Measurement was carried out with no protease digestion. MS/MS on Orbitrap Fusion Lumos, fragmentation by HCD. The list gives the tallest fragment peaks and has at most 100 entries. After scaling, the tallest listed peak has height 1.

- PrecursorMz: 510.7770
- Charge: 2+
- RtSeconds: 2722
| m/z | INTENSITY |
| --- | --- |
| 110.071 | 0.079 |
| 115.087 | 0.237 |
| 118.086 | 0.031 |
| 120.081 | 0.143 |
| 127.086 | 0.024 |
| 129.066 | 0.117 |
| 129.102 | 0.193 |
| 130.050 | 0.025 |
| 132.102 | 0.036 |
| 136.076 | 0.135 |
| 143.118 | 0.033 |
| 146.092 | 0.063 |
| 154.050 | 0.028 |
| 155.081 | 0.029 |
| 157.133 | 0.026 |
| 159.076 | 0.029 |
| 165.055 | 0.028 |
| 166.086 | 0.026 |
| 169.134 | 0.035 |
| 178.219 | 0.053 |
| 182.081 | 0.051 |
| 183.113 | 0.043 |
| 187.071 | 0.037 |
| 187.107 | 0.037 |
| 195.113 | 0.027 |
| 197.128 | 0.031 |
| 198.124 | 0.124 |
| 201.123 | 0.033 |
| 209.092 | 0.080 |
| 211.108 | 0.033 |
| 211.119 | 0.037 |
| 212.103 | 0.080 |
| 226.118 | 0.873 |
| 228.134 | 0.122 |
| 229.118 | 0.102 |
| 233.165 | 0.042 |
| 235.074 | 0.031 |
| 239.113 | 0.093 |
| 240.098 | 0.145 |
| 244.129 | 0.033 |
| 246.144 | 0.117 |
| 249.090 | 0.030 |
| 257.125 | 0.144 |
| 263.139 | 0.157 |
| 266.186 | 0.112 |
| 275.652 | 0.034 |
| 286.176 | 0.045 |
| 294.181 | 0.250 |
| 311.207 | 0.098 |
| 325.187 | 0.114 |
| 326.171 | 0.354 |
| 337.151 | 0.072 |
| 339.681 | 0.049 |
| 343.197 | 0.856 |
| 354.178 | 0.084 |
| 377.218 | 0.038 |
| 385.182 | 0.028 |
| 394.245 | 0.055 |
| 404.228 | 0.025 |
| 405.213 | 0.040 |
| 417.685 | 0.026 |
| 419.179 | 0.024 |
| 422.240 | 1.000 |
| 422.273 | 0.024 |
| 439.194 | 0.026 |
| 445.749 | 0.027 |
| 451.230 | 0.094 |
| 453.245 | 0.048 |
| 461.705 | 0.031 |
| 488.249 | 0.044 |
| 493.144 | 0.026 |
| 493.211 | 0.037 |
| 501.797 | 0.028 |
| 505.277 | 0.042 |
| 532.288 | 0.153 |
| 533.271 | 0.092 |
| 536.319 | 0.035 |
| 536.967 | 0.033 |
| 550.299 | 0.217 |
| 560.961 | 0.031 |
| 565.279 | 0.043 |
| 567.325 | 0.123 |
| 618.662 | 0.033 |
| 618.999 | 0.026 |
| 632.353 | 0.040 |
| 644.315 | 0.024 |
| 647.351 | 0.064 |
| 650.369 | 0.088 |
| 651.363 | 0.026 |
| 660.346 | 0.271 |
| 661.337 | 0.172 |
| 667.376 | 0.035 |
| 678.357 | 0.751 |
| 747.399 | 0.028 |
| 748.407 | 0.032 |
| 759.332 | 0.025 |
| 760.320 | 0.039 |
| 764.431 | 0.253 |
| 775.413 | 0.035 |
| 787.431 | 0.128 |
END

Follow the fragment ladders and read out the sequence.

Precursor at m/z 510.7770 and 2+, hence neutral mass 1019.539 Da.

y ladder as read from the C-terminus, with water plus a proton (19.018) as the base:
y1 118.086: +99.068 = V
y2 246.144: +128.058 = Q
y3 343.197: +97.053 = P
y 667.376: +324.179 = an unread stretch
y 764.431: +97.055 = P
MH+ minus the last y ion: 256.12 = a mass that would fit Q + Q

Stepping through the b ions from the N-terminus, beginning from a proton (1.007):
b2 257.125: +256.118 = a mass that would fit Q + Q
b3 354.178: +97.053 = P
b4 451.230: +97.052 = P
b5 550.299: +99.069 = V
b6 678.357: +128.058 = Q
b7 775.413: +97.056 = P
Delta (MH+ - H2O - last b): 227.12 = a gap that may be A + R, or L/I + N, or Q + V (this step gives no order)

That gives [256.118 Da]PPVQPQV; these steps do not settle the rest.

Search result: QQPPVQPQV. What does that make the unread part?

256.118 Da is QQ, whose residues add up to 256.117.
The peptide's calculated mass is 1019.540 Da.

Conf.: firm, 99%
Annotated peaks: y1 = 118.086; y2-H2O = 228.134; y2-NH3 = 229.118; b2-H2O = 239.113; b2-NH3 = 240.098; y2 = 246.144; b2 = 257.125; int(PPV) = 294.181; y3-H2O = 325.187; y3-NH3 = 326.171; b3-NH3 = 337.151; y3 = 343.197; b3 = 354.178; int(QPPV) = 422.240; b4 = 451.230; y4-H2O = 453.245; b5-H2O = 532.288; b5-NH3 = 533.271; b5 = 550.299; int(PPVQPQ) = 647.351; b6-H2O = 660.346; b6-NH3 = 661.337; y6 = 667.376; b6 = 678.357; y7-NH3 = 747.399; y7 = 764.431; b7 = 775.413